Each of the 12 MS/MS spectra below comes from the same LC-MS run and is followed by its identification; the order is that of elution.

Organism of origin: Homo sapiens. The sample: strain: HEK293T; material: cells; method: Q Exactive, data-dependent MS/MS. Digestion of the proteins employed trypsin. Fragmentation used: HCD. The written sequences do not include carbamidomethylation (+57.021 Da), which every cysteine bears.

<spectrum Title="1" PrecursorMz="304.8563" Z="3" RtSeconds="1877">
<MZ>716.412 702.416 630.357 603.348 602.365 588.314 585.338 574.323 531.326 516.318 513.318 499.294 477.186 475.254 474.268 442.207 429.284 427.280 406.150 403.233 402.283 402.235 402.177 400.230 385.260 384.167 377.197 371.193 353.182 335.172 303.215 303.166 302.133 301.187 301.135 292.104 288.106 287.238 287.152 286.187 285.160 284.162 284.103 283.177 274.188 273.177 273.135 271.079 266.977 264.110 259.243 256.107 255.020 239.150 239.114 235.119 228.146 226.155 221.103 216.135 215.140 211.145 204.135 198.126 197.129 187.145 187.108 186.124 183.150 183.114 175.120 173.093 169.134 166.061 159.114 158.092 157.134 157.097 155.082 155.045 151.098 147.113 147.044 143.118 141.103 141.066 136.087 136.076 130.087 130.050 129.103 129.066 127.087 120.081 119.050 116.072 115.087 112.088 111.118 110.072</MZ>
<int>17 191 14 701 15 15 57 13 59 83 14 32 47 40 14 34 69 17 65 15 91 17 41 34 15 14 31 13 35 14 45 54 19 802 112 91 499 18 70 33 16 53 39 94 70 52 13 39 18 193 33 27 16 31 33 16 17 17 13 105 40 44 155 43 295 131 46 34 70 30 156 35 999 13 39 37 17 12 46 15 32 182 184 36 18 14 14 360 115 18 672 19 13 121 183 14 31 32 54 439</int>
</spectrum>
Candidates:
1. LPVSSKPGK, 0.99
Share of listed intensity explained: 38%
Protein's organism: Homo sapiens
Fragment matches: y3 (301.187), y6 (603.348), y1-H2O (129.103), y7 (702.416), y1 (147.113), y2 (204.135), y1-NH3 (130.087), y3-H2O (283.177), y5 (516.318), a2 (183.150), y4 (429.284), y6-H2O (585.338), internal SSK (303.166), y3-NH3 (284.162), y2-NH3 (187.108), b2 (211.145), y2-H2O (186.124), y3++ (151.098), internal VSSK (402.235), internal PVSS (371.193)

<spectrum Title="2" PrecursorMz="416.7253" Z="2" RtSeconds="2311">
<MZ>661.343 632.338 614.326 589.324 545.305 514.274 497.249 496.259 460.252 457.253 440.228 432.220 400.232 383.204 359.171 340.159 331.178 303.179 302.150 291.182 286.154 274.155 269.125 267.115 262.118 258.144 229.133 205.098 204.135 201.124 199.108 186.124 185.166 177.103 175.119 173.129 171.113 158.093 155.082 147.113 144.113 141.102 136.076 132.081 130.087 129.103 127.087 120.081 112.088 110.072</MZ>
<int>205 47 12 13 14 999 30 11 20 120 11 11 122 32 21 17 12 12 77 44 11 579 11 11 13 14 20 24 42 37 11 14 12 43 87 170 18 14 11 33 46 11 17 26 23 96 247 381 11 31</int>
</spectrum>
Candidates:
1. (+43.01)-KFGGPGAR, 0.99
Share of listed intensity explained: 67%
Protein's organism: Homo sapiens
Fragment matches: y6 (514.274), imm(F) (120.081), internal GP-CO (127.087), y7 (661.343), y4 (400.232), y5 (457.253), y1 (175.119), b2-NH3 (302.150), a1 (144.113), a2 (291.182), internal FG-CO (177.103), y4-NH3 (383.204), y6-NH3 (497.249), internal FG (205.098), b3-NH3 (359.171), y5++ (229.133), y1-NH3 (158.093), internal FGG (262.118), y7++ (331.178), y3 (303.179), y5-NH3 (440.228), internal GP (155.082), internal GGPG (269.125), imm(R-NH3) (112.088), y3-NH3 (286.154)

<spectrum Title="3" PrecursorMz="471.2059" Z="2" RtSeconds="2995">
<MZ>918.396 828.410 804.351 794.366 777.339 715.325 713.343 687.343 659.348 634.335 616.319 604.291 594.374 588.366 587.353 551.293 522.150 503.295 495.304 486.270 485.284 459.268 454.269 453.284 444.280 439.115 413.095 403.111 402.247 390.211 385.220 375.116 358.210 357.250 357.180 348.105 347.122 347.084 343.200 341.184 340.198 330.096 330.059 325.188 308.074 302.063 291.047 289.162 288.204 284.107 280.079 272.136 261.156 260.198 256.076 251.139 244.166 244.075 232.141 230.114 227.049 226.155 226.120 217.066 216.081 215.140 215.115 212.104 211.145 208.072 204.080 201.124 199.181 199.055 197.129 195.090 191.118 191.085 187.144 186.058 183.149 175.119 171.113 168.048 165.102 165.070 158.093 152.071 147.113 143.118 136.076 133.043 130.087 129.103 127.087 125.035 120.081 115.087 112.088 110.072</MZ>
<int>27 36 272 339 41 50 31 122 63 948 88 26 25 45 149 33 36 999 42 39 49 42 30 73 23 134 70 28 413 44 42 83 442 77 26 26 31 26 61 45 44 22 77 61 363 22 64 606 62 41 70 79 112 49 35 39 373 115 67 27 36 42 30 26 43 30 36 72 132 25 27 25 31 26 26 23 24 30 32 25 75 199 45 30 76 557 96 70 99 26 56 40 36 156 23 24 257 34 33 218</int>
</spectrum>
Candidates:
1. M(+15.99)CMTLGGR, 0.99
Share of listed intensity explained: 49%
Protein's organism: Homo sapiens
Fragment matches: y5 (503.295), y6 (634.335), y3 (289.162), y4 (402.247), b2 (308.074), y7 (794.366), y1 (175.119), b3 (439.115), b2-CH4SO (244.075), y1-NH3 (158.093), y6-H2O (616.319), b3-CH4SO (375.116), y3-NH3 (272.136), a2 (280.079), y2 (232.141), y5-H2O (485.284), internal LG (171.113), y4-NH3 (385.220), y7-NH3 (777.339), imm(C(cam)) (133.043), y5-NH3 (486.270), y2-NH3 (215.115), b4-H2O (522.150), imm(R-NH3) (112.088), internal TL-CO (187.144), internal TL (215.140), internal TL-H2O (197.129), internal LG-CO (143.118)

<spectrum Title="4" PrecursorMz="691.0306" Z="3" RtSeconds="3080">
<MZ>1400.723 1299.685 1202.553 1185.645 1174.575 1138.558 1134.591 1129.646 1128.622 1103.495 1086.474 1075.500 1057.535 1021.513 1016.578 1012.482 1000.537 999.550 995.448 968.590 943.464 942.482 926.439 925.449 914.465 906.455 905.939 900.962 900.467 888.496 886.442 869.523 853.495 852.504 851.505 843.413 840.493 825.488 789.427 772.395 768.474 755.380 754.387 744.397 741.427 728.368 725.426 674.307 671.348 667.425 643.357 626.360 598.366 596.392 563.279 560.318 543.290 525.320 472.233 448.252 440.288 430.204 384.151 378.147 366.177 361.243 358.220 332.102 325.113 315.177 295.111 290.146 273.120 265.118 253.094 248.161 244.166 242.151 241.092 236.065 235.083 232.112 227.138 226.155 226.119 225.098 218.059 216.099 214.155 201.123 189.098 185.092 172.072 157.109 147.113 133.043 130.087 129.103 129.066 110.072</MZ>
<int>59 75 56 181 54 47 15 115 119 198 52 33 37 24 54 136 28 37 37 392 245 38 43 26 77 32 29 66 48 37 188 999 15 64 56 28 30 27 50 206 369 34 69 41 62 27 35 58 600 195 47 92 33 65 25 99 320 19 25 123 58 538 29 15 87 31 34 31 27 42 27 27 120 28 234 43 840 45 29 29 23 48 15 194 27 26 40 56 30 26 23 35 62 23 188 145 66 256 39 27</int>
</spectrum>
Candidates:
1. RSADLQTNGCVTTARPVPK, 0.99
Share of listed intensity explained: 75%
Protein's organism: Homo sapiens
Fragment matches: y8 (869.523), y2 (244.166), b6 (671.348), b4 (430.204), y9 (968.590), y7 (768.474), b5 (543.290), y1-H2O (129.103), b9 (943.464), b7 (772.395), b10 (1103.495), y6 (667.425), y2-H2O (226.155), y1 (147.113), b8 (886.442), y11 (1185.645), imm(C(cam)) (133.043), internal TNG (273.120), y10 (1128.622), b17++ (914.465), y12 (1299.685), b7-H2O (754.387), y1-NH3 (130.087), y5 (596.392), y8-NH3 (852.504), internal NG (172.072), y13 (1400.723), y4 (440.288), internal TN (216.099), y8-H2O (851.505), b11 (1202.553), b10-NH3 (1086.474), a6 (643.357), internal LQ (242.151), b9-NH3 (926.439), b3 (315.177), a7 (744.397), internal GC (218.059), a10 (1075.500), internal NGC (332.102), internal LQ-CO (214.155), b17-NH3++ (905.939), b9-H2O (925.449), internal VT (201.123), b9++ (472.233), y2-NH3 (227.138)

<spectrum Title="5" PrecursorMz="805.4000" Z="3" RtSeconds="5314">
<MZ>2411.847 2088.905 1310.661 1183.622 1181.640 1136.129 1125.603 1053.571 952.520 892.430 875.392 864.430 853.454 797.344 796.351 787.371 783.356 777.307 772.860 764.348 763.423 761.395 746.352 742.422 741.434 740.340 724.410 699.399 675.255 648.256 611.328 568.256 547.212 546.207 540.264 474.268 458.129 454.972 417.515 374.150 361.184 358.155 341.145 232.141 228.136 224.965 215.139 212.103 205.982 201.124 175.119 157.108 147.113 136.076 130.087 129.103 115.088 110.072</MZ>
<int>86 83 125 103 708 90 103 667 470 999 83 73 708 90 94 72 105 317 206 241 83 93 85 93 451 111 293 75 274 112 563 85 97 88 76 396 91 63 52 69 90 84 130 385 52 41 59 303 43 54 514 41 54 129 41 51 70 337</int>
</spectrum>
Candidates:
1. RKGEGYSNPNEGATVEIHLEGR isolated at M+1, 0.85
2. RKGEGYSNPN(+0.98)EGATVEIHLEGR, 0.05
Share of listed intensity explained: 63%
Protein's organism: Homo sapiens
Fragment matches for the first candidate: b8 (892.430), y7 (853.454), y11 (1181.640), y9 (1053.571), y5 (611.328), y1 (175.119), y8 (952.520), y4 (474.268), y2 (232.141), imm(H) (110.072), internal NP (212.103), y6 (724.410), internal PNE (341.145), imm(Y) (136.076), y12 (1310.661), y14++ (761.395), y3 (361.184), a8 (864.430), internal TV (201.124), y1-H2O (157.108)

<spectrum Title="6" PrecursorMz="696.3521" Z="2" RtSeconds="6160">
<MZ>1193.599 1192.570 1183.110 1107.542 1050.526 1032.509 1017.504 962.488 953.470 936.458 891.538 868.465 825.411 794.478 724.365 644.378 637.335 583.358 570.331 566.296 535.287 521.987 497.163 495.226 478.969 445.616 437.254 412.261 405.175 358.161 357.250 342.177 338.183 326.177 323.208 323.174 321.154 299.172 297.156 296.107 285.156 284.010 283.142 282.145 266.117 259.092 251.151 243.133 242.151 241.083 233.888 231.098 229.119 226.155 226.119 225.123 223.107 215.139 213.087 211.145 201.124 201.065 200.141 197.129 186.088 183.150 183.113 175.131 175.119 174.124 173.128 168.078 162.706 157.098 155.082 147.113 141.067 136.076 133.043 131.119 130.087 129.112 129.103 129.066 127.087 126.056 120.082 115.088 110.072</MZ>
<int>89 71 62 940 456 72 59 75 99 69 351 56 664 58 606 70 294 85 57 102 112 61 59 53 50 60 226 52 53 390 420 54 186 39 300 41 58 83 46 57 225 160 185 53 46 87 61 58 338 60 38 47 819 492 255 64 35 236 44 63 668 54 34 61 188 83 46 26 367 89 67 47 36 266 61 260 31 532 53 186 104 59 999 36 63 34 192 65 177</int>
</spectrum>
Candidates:
1. (+43.01)-LQGPQTSAEVYR, 0.99
Share of listed intensity explained: 56%
Protein's organism: Homo sapiens
Fragment matches: a1 (129.103), y10 (1107.542), internal EV (229.119), internal EV-CO (201.124), y7 (825.411), y6 (724.365), imm(Y) (136.076), y9 (1050.526), y1 (175.119), y5 (637.335), b1 (157.098), internal PQ (226.119), y3 (437.254), b2 (285.156), internal QG (186.088), y2 (338.183), internal QGP (283.142), y4 (566.296), y8 (953.470), y9-H2O (1032.509), y8-NH3 (936.458), internal GP-CO (127.087), internal GP (155.082), y2-NH3 (321.154), b3 (342.177)

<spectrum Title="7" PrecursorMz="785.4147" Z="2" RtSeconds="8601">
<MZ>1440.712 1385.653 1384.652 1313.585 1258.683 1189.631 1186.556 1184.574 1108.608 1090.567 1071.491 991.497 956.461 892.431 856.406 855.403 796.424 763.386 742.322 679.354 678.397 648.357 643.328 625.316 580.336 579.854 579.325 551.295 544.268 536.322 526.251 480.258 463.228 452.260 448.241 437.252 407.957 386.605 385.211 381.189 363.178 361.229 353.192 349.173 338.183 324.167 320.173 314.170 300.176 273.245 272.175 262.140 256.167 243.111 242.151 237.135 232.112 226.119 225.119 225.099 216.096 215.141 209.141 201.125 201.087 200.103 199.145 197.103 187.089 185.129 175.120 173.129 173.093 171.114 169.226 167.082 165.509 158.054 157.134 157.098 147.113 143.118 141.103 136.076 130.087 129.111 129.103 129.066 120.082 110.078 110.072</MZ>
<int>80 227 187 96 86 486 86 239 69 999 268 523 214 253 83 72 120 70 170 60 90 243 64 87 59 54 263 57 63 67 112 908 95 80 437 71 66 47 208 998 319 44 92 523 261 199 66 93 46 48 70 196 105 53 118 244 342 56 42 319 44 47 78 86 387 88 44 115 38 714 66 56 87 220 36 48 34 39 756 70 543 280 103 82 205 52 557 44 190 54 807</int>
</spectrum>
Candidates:
1. (+43.01)-ISHVVVEDTVVSDK, 0.99
Share of listed intensity explained: 56%
Protein's organism: Homo sapiens
Fragment matches: y10 (1090.567), b3 (381.189), b4 (480.258), imm(H) (110.072), a1 (129.103), y1 (147.113), y3 (349.173), y9 (991.497), y11 (1189.631), y4 (448.241), b3-H2O (363.178), internal SH (225.099), b5 (579.325), y8 (892.431), internal HV (237.135), y6 (648.357), y1-NH3 (130.087), internal SHV (324.167), y2 (262.140), internal SH-CO (197.103), a3 (353.192), b6 (678.397), internal TV (201.125), a4 (452.260), internal HV-CO (209.141), b1 (157.098), y7 (763.386), b2-H2O (226.119), internal TV-CO (173.129), internal VV (199.145)

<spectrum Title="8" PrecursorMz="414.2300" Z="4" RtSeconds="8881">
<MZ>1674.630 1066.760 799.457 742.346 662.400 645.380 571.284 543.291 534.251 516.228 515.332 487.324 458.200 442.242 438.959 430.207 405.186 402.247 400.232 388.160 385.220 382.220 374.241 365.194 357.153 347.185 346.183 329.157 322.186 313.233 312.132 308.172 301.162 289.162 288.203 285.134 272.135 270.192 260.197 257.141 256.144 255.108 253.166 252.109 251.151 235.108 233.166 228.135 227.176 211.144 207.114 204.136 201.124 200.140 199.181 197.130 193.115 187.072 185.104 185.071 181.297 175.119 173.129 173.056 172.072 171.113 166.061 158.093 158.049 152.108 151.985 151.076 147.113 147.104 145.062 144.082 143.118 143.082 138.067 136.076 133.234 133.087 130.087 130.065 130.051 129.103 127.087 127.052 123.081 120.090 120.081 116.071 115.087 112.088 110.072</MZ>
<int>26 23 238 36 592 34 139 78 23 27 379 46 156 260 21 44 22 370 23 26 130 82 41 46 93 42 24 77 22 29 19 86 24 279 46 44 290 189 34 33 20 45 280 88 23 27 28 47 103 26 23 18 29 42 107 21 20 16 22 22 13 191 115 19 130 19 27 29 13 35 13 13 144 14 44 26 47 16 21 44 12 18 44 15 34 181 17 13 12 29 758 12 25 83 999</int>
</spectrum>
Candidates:
1. IRN(+0.98)GENGIHFLLNR, 0.90
Share of listed intensity explained: 76%
Protein's organism: Homo sapiens
Fragment matches: imm(H) (110.072), imm(F) (120.081), y5 (662.400), y4 (515.332), y3 (402.247), y2-NH3 (272.135), b2-NH3 (253.166), y2 (289.162), b4 (442.242), y6 (799.457), y1 (175.119), b2 (270.192), internal RN(+0.98)GE (458.200), b5 (571.284), b3 (385.220), internal NG (172.072), internal LL-CO (199.181), internal LL (227.176), internal GIH (308.172), imm(R-NH3) (112.088), a5 (543.291), internal RN(+0.98)G (329.157), internal LN (228.135), internal GI-CO (143.118), internal N(+0.98)G-CO (145.062), internal HF (285.134), internal LN-CO (200.140), b7 (742.346), internal HF-CO (257.141), y1-NH3 (158.093), internal IH (251.151), y6++ (400.232), b3++ (193.115), internal N(+0.98)G (173.056), internal GI (171.113), b2-NH3++ (127.087), internal GE (187.072)

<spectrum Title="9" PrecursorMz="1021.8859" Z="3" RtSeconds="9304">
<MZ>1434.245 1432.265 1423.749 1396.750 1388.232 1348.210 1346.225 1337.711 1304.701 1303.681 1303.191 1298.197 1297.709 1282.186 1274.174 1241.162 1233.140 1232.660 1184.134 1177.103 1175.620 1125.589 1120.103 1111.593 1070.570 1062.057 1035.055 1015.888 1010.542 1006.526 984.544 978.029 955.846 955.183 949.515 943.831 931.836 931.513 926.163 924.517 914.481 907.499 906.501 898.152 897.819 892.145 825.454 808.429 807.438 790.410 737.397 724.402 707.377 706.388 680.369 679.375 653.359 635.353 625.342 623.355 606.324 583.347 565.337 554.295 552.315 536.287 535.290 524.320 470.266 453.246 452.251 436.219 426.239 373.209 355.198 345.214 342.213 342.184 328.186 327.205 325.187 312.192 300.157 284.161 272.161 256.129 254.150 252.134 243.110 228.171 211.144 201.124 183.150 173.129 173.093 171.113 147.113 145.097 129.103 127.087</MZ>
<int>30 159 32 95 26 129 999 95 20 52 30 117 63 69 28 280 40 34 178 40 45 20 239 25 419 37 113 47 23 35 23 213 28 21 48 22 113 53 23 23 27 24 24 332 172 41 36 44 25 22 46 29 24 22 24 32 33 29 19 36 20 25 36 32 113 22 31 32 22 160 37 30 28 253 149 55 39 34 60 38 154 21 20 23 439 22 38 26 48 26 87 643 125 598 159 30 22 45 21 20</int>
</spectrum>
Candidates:
1. TVATPLNQVANPNSAIFGGARPREEVVQK, 0.90
Share of listed intensity explained: 76%
Protein's organism: Homo sapiens
Fragment matches: y25++ (1346.225), b2 (201.124), a2 (173.129), b3 (272.161), y20++ (1070.570), y23++ (1241.162), b4 (373.209), y21++ (1120.103), y18++ (978.029), y22++ (1184.134), internal PLNQ (453.246), internal AT (173.093), y27++ (1432.265), internal PLN (325.187), b4-H2O (355.198), internal PL-CO (183.150), internal PLNQV (552.315), y19++ (1035.055), y26++ (1396.750), y25-NH3++ (1337.711), internal PL (211.144), y24++ (1297.709), internal EVV (328.186), a4 (345.214), internal NQ (243.110), p-H2O+++ (1015.888), y22-NH3++ (1175.620), internal AT-CO (145.097), b8-NH3 (808.429), internal VVQ (327.205), b3-H2O (254.150), b5-H2O (452.251), y20-NH3++ (1062.057), internal PLNQVA (623.355), b8 (825.454), b6-H2O (565.337), y27-NH3++ (1423.749), b7-H2O (679.375), internal VA (171.113), internal TPLN (426.239), y26-NH3++ (1388.232), b6 (583.347), y21-NH3++ (1111.593), b8-H2O (807.438), b9-NH3 (907.499), b7-NH3 (680.369), b9-H2O (906.501), b9 (924.517), y8 (984.544), b5 (470.266), y1 (147.113), y1-H2O (129.103), internal TPL (312.192), y27+++ (955.183)

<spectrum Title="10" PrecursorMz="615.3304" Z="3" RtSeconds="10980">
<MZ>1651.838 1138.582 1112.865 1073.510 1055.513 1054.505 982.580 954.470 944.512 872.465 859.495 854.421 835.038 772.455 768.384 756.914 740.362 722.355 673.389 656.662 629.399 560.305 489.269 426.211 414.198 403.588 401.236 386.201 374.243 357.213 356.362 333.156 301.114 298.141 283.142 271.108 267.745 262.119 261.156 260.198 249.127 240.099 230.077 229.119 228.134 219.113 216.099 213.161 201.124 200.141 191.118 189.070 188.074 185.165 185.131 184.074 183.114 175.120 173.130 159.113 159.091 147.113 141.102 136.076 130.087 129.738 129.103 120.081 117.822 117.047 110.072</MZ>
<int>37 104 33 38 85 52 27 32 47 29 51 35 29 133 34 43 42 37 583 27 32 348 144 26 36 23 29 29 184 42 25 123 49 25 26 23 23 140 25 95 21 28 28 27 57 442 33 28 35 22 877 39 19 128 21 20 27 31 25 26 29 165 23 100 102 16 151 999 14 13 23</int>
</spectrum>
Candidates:
1. AFNPGRDLNSVLADNLK, 0.99
Share of listed intensity explained: 79%
Protein's organism: Homo sapiens
Fragment matches: imm(F) (120.081), a2 (191.118), y6 (673.389), b2 (219.113), y5 (560.305), y3 (374.243), y1 (147.113), y1-H2O (129.103), y4 (489.269), internal FN (262.119), y7 (772.455), internal VL-CO (185.165), b3 (333.156), y1-NH3 (130.087), y2 (260.198), internal LN (228.134), b10-H2O (1054.505), y8 (859.495), internal ADN (301.114), y3-NH3 (357.213), internal LADN (414.198), internal DL-CO (201.124), b8-NH3 (854.421), internal VL (213.161), internal DN (230.077), internal DL (229.119), internal PGRD (426.211), internal LN-CO (200.141), internal LA (185.131)

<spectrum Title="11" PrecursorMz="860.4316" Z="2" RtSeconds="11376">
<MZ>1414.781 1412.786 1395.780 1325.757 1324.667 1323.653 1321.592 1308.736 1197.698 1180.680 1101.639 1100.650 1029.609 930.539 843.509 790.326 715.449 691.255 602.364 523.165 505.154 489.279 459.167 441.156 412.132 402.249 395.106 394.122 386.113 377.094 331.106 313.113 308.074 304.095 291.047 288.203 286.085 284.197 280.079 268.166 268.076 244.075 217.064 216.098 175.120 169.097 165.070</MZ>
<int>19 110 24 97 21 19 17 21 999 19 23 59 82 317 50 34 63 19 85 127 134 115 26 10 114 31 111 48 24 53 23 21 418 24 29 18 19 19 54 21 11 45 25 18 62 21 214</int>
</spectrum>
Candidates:
1. M(+15.99)CSQPAVSQLLSNIR, 0.99
Share of listed intensity explained: 83%
Protein's organism: Homo sapiens
Fragment matches: y11 (1197.698), b2 (308.074), y8 (930.539), b4-H2O (505.154), b4 (523.165), y4 (489.279), b3 (395.106), y13 (1412.786), y12 (1325.757), y5 (602.364), y9 (1029.609), y6 (715.449), y1 (175.120), y10 (1100.650), a2 (280.079), b3-H2O (377.094), y7 (843.509), b2-CH4SO (244.075), b7 (790.326), y3 (402.249), b4-CH4SO (459.167), b3-CH4SO (331.106), internal PAV (268.166), internal PA (169.097), y12-NH3 (1308.736), b6 (691.255), y11-NH3 (1180.680), y2 (288.203), internal SQ (216.098)

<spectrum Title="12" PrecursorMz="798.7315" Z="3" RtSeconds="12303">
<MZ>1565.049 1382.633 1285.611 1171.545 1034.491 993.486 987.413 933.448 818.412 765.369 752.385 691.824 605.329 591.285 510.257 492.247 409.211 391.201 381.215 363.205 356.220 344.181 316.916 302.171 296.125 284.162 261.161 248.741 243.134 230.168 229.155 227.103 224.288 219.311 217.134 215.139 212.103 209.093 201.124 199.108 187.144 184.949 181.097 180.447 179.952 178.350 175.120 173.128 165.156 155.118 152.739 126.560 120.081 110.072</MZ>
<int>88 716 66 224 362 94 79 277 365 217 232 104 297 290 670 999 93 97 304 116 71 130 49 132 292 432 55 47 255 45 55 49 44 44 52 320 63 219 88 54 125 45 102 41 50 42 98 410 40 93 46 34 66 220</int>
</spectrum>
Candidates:
1. (-17.03)-QPSLTLELFPNHTDNLNSSQR, 0.99
Share of listed intensity explained: 88%
Protein's organism: Homo sapiens
Fragment matches: b5-H2O (492.247), y12 (1382.633), b5 (510.257), internal SLT-H2O (284.162), internal SL-CO (173.128), y7 (818.412), y9 (1034.491), internal LT (215.139), a4 (381.215), b6-H2O (605.329), b3 (296.125), y5 (591.285), y8 (933.448), internal LE (243.134), b7 (752.385), y10 (1171.545), imm(H) (110.072), b2 (209.093), y13++ (765.369), internal SLT (302.171), y6-NH3++ (344.181), internal LT-CO (187.144), y12++ (691.824), a2 (181.097), y1 (175.120), b4-H2O (391.201), y17++ (993.486), b4 (409.211), internal SL (201.124), internal LEL (356.220), imm(F) (120.081), internal PN (212.103), internal LF (261.161)